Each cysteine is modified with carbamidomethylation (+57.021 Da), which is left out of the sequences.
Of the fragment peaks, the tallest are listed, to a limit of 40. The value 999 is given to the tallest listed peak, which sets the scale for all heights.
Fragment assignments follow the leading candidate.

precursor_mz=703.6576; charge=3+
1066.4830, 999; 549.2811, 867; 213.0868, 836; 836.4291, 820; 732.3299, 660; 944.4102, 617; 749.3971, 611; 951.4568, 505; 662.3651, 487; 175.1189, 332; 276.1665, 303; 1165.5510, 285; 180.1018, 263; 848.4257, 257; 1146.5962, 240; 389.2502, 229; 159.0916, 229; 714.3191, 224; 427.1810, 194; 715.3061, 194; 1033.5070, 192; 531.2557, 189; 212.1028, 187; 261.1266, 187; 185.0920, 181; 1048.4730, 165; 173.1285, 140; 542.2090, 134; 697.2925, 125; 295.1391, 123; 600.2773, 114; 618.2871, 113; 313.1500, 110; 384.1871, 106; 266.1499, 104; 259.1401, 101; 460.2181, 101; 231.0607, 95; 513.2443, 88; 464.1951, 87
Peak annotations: y1 +R = 175.1189; y2 +T = 276.1665; y3 +I = 389.2502; y4 +C = 549.2811; y5 +L = 662.3651; y6 +S = 749.3971; y7 +S = 836.4291; y8 +D = 951.4568; y9 +D = 1066.4830; y10 +V = 1165.5510; b4 = 460.2181; b5 +A = 531.2557; b6 +S = 618.2871; b7 +N = 732.3299; b9 +PD = 944.4102; y2-NH3 = 259.1401; y9-H2O = 1048.4730; b5-H2O = 513.2443; b6-H2O = 600.2773; b7-H2O = 714.3191; b7-NH3 = 715.3061; PD-CO internal = 185.0920; PN internal = 212.1028; PD internal = 213.0868; DD internal = 231.0607; PNT-H2O internal = 295.1391; PNT internal = 313.1500; PNTA internal = 384.1871; PDVD internal = 427.1810; PDVDD internal = 542.2090
Peptide matches:
- FPNTASNPDVDDSSLCITR	secure, 98%
Chemical formula: C87H137N25O34S
Calculated mass: 2107.9480 Da
Bond coverage: 14 of 18
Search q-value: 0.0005
Source protein: Hydrogenase, Fe-only (Cthe_0430, A3DCI9)
Location: 125-143
Taxon: Acetivibrio thermocellus
Neutral mass: 2107.951 Da

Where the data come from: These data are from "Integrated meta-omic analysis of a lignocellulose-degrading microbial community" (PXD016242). The protease here was trypsin. MS instrument: Q Exactive | fragmentation: HCD.